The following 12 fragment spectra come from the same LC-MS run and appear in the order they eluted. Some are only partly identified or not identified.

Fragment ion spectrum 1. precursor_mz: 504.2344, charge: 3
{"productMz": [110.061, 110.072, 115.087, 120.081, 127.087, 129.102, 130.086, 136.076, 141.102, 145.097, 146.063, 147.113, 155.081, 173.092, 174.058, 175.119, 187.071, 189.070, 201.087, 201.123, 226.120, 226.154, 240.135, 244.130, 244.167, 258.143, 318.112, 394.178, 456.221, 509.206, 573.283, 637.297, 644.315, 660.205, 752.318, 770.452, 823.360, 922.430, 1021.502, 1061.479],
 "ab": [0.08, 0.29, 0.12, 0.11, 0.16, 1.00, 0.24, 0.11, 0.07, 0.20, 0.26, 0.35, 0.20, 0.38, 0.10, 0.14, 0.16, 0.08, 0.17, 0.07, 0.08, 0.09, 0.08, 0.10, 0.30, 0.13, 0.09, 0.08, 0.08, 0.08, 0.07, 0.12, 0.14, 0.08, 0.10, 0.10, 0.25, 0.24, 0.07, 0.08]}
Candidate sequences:
1. EKEEKDYPSEEK [probable, 85%]
Modified residues: none
Theoretical neutral mass: 1509.6835 Da
Precursor error: -1.4 ppm
Cleavages seen: 4 of 11
Order taken from the database: E1-K2, E3-K5, D6-Y7, P8-E11
Marked peaks: 129.102 y1-H2O | 130.086 y1-NH3 | 136.076 immonium Y | 147.113 y1 | 240.135 b2-H2O | 258.143 b2 | 644.315 b5 | 922.430 b7

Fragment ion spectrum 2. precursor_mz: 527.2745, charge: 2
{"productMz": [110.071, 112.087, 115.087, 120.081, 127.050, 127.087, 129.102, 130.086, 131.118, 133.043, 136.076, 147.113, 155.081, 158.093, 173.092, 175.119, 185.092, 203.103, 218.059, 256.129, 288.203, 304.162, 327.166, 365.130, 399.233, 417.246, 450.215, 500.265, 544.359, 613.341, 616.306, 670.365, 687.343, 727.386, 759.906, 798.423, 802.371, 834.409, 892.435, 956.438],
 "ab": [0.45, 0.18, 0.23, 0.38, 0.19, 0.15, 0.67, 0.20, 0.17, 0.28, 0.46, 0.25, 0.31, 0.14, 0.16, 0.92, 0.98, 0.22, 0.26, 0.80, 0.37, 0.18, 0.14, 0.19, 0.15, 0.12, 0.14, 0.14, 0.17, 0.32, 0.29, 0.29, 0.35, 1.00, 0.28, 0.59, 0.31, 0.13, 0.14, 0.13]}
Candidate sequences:
1. (ac)-AAAAGGPAAAQR [confident, 99%]
Modified residues: acetylation on the N-terminus
Theoretical neutral mass: 1052.5363 Da
Precursor error: -1.8 ppm
Cleavages seen: 6 of 11
Order taken from the database: A1-A2, P7-Q11
Marked peaks: 112.087 immonium R-NH3 | 127.087 internal-GP-CO | 155.081 internal-GP | 158.093 y1-NH3 | 175.119 y1 | 185.092 b2 | 256.129 b3 | 327.166 b4 | 613.341 y6 | 670.365 y7 | 727.386 y8 | 798.423 y9
Likely co-fragmented peptide: C(cam)GFAGETGPR/2 at m/z 526.23, with 218.059 b2 | 365.130 b3 | 616.306 y6 | 687.343 y7 | 834.409 y8

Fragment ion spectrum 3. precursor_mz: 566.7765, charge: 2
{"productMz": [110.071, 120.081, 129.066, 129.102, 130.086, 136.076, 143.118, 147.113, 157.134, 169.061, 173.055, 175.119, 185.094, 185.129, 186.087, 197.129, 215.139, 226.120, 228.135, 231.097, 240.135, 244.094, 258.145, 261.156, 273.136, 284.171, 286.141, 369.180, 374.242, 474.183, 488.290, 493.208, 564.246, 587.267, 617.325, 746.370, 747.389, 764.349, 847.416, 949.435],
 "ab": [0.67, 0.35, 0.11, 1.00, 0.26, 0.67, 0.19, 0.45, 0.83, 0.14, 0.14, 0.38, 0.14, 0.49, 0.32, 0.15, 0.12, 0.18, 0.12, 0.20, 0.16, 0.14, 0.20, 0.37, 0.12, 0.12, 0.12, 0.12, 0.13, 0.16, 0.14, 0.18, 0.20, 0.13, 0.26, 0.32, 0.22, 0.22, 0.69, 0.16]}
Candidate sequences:
1. KEEGVAGEGEK [probable, 90%]
Modified residues: none
Theoretical neutral mass: 1131.5408 Da
Precursor error: -2.1 ppm
Cleavages seen: 3 of 10
Order taken from the database: K1-E2, G4-E10
Marked peaks: 129.102 y1-H2O | 130.086 y1-NH3 | 147.113 y1 | 240.135 b2-H2O | 258.145 b2 | 369.180 b3-H2O | 746.370 y8

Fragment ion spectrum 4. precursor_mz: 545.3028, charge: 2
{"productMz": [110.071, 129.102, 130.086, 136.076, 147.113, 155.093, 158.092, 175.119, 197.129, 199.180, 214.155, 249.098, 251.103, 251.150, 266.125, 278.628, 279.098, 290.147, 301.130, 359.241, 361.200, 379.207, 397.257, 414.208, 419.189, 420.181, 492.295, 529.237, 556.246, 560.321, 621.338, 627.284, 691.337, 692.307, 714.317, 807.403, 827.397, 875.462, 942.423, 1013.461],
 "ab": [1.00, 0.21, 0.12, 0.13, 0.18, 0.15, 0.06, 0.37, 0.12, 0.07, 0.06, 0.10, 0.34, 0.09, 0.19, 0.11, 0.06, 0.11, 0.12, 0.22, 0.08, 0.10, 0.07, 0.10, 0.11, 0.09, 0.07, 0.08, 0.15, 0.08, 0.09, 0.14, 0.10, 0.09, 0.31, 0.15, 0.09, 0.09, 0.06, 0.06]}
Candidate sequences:
1. LTALSDQVSR [probable, 90%]
Modified residues: none
Theoretical neutral mass: 1088.5826 Da
Precursor error: +7.8 ppm
Cleavages seen: 3 of 9
Order taken from the database: L1-T2, A3-L4, S5-S9
Marked peaks: 158.092 y1-NH3 | 175.119 y1 | 197.129 b2-H2O | 691.337 y6 | 875.462 y8
Likely co-fragmented peptide: HQLLEADISAHEDR/3 at m/z 545.27, with 266.125 b2 | 290.147 y2 | 379.207 b3 | 419.189 y3 | 492.295 b4 | 556.246 y4 | 621.338 b5 | 627.284 y5 | 714.317 y6 | 807.403 b7 | 827.397 y7 | 942.423 y8 | 1013.461 y9

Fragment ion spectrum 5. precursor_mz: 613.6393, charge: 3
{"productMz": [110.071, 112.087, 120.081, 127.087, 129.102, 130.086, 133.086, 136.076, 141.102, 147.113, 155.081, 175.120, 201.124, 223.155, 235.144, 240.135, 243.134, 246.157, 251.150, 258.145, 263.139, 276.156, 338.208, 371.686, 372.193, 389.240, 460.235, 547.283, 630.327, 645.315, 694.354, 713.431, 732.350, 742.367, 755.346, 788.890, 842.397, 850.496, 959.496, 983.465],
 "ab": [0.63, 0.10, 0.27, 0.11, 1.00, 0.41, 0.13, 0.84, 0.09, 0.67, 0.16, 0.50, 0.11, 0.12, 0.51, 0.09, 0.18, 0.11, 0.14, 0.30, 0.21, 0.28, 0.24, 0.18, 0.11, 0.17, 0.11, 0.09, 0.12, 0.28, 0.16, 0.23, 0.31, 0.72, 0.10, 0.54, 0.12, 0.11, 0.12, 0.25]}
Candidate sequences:
1. YVLSSQYRPDASPAER [probable, 90%]
Modified residues: none
Theoretical neutral mass: 1837.8959 Da
Precursor error: +0.1 ppm
Cleavages seen: 6 of 15
Order taken from the database: Y1-V2, Q6-R8, P9-D10, A11-E15
Marked peaks: 112.087 immonium R-NH3 | 136.076 immonium Y | 175.120 y1 | 235.144 a2 | 263.139 b2 | 630.327 y6 | 645.315 y11++ | 732.350 y13++ | 788.890 y14++ | 842.397 y8
Likely co-fragmented peptide: KTHLC(cam)DVEIPGQGPMR/3 at m/z 613.31, with 460.235 y4 | 742.367 y7 | 755.346 b6 | 983.465 b8

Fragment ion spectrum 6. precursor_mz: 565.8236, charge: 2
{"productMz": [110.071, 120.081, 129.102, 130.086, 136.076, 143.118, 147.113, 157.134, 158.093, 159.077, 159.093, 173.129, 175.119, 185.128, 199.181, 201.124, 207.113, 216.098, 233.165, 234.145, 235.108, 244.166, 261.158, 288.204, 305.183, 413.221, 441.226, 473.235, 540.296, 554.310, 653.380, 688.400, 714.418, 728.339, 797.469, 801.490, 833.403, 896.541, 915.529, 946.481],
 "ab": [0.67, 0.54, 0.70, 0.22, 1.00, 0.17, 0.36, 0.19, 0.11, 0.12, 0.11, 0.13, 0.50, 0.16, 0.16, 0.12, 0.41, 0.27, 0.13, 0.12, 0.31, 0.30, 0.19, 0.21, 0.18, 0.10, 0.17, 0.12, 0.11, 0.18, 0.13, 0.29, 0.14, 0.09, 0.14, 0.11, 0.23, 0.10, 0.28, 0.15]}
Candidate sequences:
1. YAVGVHFLPK [probable, 90%]
Modified residues: none
Theoretical neutral mass: 1129.6284 Da
Precursor error: +3.7 ppm
Cleavages seen: 4 of 9
Order taken from the database: Y1-A2, G4-L8
Marked peaks: 110.071 immonium H | 120.081 immonium F | 129.102 y1-H2O | 130.086 y1-NH3 | 136.076 immonium Y | 147.113 y1 | 207.113 a2 | 233.165 internal-FL-CO | 235.108 b2 | 244.166 y2 | 261.158 internal-FL | 441.226 internal-GVHF | 797.469 y7 | 896.541 y8

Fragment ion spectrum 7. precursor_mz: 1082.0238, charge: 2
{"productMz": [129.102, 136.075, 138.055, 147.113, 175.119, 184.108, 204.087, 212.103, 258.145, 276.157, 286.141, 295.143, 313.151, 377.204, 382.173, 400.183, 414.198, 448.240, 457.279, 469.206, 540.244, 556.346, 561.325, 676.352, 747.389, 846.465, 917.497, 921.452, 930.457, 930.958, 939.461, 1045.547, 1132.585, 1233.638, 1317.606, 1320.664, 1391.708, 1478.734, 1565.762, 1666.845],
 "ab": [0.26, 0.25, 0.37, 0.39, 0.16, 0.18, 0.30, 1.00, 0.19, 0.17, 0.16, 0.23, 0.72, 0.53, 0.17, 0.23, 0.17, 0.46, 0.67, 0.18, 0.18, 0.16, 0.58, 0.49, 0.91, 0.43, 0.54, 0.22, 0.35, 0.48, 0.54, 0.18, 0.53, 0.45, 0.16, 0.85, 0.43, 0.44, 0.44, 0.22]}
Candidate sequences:
1. GDIPNTSSASTSQAVADLATEK [confident, 98%]
Modified residues: none
Theoretical neutral mass: 2162.0339 Da
Precursor error: -0.4 ppm
Cleavages seen: 17 of 21
Order taken from the database: G1-I3, P4-T6
Marked peaks: 129.102 y1-H2O | 147.113 y1 | 184.108 internal-PN-CO | 212.103 internal-PN | 258.145 a3 | 276.157 y2 | 286.141 b3 | 295.143 internal-PNT-H2O | 313.151 internal-PNT | 377.204 y3 | 400.183 internal-PNTS | 448.240 y4 | 561.325 y5 | 676.352 y6 | 747.389 y7 | 846.465 y8 | 917.497 y9 | 930.457 y19-H2O++ | 930.958 y19-NH3++ | 939.461 y19++ | 1045.547 y10 | 1132.585 y11 | 1233.638 y12 | 1317.606 b14 | 1320.664 y13 | 1391.708 y14 | 1478.734 y15 | 1565.762 y16

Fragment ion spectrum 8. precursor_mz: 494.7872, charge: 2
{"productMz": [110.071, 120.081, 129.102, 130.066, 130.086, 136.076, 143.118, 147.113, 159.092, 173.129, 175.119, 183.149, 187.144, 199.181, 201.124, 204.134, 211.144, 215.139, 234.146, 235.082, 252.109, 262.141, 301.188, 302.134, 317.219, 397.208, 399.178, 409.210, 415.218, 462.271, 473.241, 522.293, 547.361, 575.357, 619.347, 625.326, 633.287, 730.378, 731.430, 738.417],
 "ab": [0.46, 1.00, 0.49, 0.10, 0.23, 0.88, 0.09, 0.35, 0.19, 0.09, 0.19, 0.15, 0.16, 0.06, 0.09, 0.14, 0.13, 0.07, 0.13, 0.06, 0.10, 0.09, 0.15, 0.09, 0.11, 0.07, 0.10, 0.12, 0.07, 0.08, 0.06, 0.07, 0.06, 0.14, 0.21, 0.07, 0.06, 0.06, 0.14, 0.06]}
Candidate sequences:
1. SGLSDVILGK [probable, 90%]
Modified residues: none
Theoretical neutral mass: 987.5601 Da
Precursor error: -0.2 ppm
Cleavages seen: 4 of 9
Order taken from the database: S1-L3, S4-I7
Marked peaks: 129.102 y1-H2O | 130.086 y1-NH3 | 147.113 y1 | 204.134 y2 | 317.219 y3 | 731.430 y7

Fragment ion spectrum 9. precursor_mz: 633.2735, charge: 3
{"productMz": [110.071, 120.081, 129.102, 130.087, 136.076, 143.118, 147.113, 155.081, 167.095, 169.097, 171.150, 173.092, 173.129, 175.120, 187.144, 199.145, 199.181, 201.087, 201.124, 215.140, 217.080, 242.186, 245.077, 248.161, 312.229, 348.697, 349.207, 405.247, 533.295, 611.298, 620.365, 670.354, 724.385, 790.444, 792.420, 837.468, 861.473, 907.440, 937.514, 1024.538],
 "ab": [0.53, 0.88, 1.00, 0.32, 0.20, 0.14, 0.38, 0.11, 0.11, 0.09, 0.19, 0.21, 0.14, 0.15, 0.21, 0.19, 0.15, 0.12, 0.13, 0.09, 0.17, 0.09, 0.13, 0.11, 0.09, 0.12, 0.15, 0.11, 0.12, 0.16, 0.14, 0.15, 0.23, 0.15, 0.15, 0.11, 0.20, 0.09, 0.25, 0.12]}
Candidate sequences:
1. DEEDEMMEVSLDATKR [possible, 60%]
Marked peaks: 175.120 y1 | 217.080 a2 | 245.077 b2 | 790.444 y7

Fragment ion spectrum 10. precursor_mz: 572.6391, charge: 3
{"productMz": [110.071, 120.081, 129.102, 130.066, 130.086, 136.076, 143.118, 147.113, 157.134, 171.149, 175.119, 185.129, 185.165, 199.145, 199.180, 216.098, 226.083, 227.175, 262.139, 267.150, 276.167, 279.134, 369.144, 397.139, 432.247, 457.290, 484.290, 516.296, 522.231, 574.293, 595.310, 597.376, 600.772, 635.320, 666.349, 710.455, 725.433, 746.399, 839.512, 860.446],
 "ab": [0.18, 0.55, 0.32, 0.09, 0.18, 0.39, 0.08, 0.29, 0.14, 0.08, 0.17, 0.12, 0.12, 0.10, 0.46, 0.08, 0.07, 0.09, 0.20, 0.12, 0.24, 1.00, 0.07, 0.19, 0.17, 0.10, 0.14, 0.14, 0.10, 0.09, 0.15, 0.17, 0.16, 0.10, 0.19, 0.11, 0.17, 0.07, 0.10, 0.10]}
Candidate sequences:
1. IRVDILENQLMDTR [confident, 99%]
Modified residues: none
Theoretical neutral mass: 1714.9036 Da
Precursor error: -4.7 ppm
Cleavages seen: 8 of 13
Order taken from the database: I1-D4, N8-Q9, M11-D12
Marked peaks: 175.119 y1 | 276.167 y2 | 484.290 b4 | 522.231 y4 | 597.376 b5 | 635.320 y5 | 710.455 b6 | 839.512 b7

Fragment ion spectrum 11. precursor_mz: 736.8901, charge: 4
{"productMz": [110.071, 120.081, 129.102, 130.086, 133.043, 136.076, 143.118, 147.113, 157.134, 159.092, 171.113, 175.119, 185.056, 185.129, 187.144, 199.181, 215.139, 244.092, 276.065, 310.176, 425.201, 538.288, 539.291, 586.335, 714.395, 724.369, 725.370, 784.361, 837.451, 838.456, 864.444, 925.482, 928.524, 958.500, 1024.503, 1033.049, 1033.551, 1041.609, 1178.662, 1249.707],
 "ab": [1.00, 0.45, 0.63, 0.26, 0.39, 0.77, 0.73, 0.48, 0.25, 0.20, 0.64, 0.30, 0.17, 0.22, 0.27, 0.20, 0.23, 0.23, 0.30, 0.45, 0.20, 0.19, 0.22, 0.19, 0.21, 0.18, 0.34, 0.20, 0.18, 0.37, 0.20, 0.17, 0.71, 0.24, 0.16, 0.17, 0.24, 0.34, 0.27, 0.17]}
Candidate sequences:
1. VALASSDVHSQVIC(cam)EVAHITLQGGSPLR [probable, 90%]
Modified residues: carbamidomethylation on C14
Theoretical neutral mass: 2943.5236 Da
Precursor error: +2.6 ppm
Cleavages seen: 9 of 27
Order taken from the database: V1-A2, L3-H9, S10-V16, T20-L21, G23-L27
Marked peaks: 110.071 immonium H | 133.043 immonium C(cam) | 143.118 a2 | 171.113 b2 | 175.119 y1 | 586.335 y6 | 714.395 y7 | 925.482 y26+++ | 928.524 y9 | 1033.049 y19++ | 1033.551 y19++ iso1 | 1041.609 y10 | 1178.662 y11 | 1249.707 y12

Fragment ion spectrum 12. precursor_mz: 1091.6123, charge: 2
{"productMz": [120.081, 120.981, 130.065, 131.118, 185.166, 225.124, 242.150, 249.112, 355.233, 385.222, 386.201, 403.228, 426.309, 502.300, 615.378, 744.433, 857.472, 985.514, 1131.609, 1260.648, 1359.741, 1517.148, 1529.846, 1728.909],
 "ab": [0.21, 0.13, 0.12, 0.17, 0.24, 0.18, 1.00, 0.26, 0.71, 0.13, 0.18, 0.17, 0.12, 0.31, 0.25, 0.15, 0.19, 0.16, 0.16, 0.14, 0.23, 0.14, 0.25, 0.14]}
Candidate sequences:
1. LQLVEAGLVEC(cam)LLEIVQQK [probable, 90%]
Modified residues: carbamidomethylation on C11
Theoretical neutral mass: 2181.2079 Da
Precursor error: +1.0 ppm
Cleavages seen: 7 of 18
Order taken from the database: L1-Q2, E5-L13, Q17-K19
Marked peaks: 225.124 b2-NH3 | 242.150 b2 | 355.233 b3 | 386.201 y3-NH3 | 403.228 y3 | 502.300 y4 | 615.378 y5 | 744.433 y6 | 1728.909 y15

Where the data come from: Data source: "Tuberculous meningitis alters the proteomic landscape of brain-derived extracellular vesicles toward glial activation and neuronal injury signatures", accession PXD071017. Sample: Oryctolagus cuniculus. Conditions of this sample: material: brain-derived extracellular vesicles. Proteolytic enzyme: trypsin. Instrument for these spectra: Orbitrap Exploris 240.